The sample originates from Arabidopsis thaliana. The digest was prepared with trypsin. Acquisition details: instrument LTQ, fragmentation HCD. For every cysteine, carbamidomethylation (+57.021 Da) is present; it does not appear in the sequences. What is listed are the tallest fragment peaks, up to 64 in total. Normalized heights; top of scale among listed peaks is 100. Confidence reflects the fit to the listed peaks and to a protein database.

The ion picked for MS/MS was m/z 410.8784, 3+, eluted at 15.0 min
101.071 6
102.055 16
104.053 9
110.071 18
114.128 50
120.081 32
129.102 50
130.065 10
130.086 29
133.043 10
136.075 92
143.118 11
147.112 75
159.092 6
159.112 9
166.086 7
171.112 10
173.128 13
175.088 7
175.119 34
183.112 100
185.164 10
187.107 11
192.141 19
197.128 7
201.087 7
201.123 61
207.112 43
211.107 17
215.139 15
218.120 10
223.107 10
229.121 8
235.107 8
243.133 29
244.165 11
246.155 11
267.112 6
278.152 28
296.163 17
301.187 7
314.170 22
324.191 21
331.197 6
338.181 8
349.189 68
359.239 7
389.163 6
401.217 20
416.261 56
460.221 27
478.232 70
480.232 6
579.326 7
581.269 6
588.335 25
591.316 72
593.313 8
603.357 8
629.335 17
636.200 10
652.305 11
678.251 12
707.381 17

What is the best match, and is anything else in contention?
{"SIHENAYGLAR": "almost certain, 99%"}

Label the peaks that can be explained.
y1 +R at 175.119, y2 +A at 246.155, y3 +L at 359.239, y4 +G at 416.261, y5 +Y at 579.326, b2 +SI at 201.123, b3 +H at 338.181, b5 +EN at 581.269, b6 +A at 652.305, b2-H2O at 183.112, a2 at 173.128, Imm-E at 102.055, Imm-H at 110.071, Imm-Y at 136.075

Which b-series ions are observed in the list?
b2, b3, b5 and b6.